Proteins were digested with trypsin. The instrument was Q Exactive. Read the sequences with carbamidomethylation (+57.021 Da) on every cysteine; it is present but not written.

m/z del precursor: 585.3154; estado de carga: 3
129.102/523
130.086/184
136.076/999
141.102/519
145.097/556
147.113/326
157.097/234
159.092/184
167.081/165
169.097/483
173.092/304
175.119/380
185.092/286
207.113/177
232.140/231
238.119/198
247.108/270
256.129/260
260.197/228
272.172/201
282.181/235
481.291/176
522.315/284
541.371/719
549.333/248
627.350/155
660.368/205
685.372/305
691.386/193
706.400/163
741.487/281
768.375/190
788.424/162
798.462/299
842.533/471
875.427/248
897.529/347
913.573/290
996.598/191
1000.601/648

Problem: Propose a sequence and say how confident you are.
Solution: {"TANSPSAEVVLYHLPR": 0.99}

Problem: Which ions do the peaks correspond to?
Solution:
175.12  y1
272.17  y2
522.32  y4
685.37  y5
798.46  y6
897.53  y7
996.60  y8
173.09  b2
145.10  a2
238.12  internal-PSA-H2O
256.13  internal-PSA
136.08  imm(Y)

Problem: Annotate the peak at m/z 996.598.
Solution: It is y8 at m/z 996.598: the last 8 residues (VVLYHLPR), charge 1+.

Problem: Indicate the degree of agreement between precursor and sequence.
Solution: The calculated m/z is 585.3126, so the error is +4.8 ppm.

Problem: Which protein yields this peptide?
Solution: Mic1 domain-containing protein (rmc1, A0A8C4NRW8), residues 232 to 247.

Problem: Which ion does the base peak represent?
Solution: m/z: 136.076 | Ion: imm(Y) | Description: the immonium ion of tyrosine